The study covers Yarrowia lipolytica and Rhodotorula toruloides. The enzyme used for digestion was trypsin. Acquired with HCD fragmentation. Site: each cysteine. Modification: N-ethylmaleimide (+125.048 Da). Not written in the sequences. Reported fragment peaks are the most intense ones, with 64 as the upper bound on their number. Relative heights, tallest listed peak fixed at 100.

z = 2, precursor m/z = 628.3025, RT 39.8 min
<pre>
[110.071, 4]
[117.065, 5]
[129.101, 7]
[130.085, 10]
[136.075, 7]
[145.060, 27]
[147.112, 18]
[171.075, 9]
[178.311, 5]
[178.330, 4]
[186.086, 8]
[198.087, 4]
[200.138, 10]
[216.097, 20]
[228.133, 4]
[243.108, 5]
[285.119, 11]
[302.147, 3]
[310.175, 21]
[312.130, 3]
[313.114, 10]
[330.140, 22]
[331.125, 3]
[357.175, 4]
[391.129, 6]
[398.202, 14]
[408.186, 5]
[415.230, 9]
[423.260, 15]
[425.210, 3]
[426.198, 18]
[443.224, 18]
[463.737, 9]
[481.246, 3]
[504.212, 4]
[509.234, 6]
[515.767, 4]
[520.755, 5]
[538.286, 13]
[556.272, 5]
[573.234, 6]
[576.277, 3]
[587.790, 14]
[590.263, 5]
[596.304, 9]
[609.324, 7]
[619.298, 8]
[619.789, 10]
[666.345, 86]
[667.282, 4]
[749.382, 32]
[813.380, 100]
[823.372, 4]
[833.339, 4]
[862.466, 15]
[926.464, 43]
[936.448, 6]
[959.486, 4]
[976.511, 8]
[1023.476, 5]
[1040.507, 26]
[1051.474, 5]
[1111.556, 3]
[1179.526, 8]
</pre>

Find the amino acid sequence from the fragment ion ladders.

The precursor ion at m/z 628.3025 carries charge 2+, so its neutral mass is 1254.590 Da.

y ions: C-terminus first, starting mass water plus a proton (19.018):
y1 147.112: +128.094 = K
y2 310.175: +163.063 = Y
y3 423.260: +113.085 = L/I
y4 538.286: +115.026 = D
y5 609.324: +71.038 = A
y6 666.345: +57.021 = G
y7 813.380: +147.035 = M(+15.99)
y8 926.464: +113.084 = L/I
y9 1040.507: +114.043 = N
Last y ion to whole peptide (MH+): 215.09 = tentatively N + T, or Q + S, order unknown

Reading from the N-terminal end, the b series starts at a proton (1.007):
b2 145.060: +144.053 = tentatively G + S, order unknown
b3 216.097: +71.037 = A
b4 330.140: +114.043 = N
b5 443.224: +113.084 = L/I
b6 590.263: +147.039 = M(+15.99)
b 833.339: +243.076 = tentatively D + Q, or E + N, order unknown
Delta mass, final b ion to full peptide (MH+ minus water): 404.25 = an unread stretch

What the steps support is [gap 144.053]ANLM(+15.99)GADLYK; they leave the rest open. L stands for leucine or isoleucine, which have the same mass.

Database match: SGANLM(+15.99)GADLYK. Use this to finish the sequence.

144.053 = SG (calculated 144.053)
The whole peptide comes to 1254.591 Da, against 1254.590 measured.

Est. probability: 99%
Ion assignments: 117.065 = a2, 129.101 = y1-H2O, 130.085 = y1-NH3, 136.075 = immonium Y, 145.060 = b2, 147.112 = y1, 186.086 = AN internal, 198.087 = b3-H2O, 200.138 = NL-CO internal, 216.097 = b3, 228.133 = NL internal, 243.108 = GAN internal, 302.147 = a4, 310.175 = y2, 312.130 = b4-H2O, 313.114 = b4-NH3, 330.140 = b4, 357.175 = GADL internal, 391.129 = M(+15.99)GAD internal, 415.230 = a5, 423.260 = y3, 425.210 = b5-H2O, 426.198 = b5-NH3, 443.224 = b5, 463.737 = y8²⁺, 520.755 = y9²⁺, 538.286 = y4, 556.272 = y10²⁺, 573.234 = b6-NH3, 576.277 = y11-NH3²⁺, 590.263 = b6, 596.304 = p-CH4SO²⁺, 609.324 = y5, 619.298 = p-H2O²⁺, 619.789 = p-NH3²⁺, 666.345 = y6, 749.382 = y7-CH4SO, 813.380 = y7, 833.339 = b9, 862.466 = y8-CH4SO, 926.464 = y8, 976.511 = y9-CH4SO, 1023.476 = y9-NH3, 1040.507 = y9